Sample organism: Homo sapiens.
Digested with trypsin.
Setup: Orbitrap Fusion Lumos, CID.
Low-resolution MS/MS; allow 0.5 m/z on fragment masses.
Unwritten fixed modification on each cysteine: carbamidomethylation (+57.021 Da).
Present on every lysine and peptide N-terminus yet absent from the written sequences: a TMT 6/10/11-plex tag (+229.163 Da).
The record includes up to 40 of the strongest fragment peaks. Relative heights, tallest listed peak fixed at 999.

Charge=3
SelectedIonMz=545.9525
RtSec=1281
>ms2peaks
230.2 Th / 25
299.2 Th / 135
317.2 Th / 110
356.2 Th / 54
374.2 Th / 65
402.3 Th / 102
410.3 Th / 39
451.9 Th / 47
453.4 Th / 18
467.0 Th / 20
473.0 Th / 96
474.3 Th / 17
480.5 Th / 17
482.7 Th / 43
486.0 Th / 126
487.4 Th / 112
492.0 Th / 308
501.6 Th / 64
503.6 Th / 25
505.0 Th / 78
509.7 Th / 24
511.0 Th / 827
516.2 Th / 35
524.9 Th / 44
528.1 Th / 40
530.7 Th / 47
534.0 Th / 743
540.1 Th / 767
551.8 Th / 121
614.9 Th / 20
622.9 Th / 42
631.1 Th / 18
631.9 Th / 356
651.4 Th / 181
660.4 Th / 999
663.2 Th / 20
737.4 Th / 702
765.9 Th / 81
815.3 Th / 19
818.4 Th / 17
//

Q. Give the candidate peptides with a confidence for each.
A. KTDVAECGPGGS
Estimated probability: 0.99

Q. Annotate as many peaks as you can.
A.
299.2	y4-H2O
317.2	y4
356.2	y5-H2O
374.2	y5
402.3	b3²⁺
451.9	b4²⁺
487.4	b5²⁺
534.0	y6
540.1	p-H2O³⁺
551.8	b6²⁺
622.9	b7-H2O²⁺
631.9	b7²⁺
651.4	b8-H2O²⁺
660.4	b8²⁺ or a2
663.2	y7
737.4	b10²⁺
765.9	b11²⁺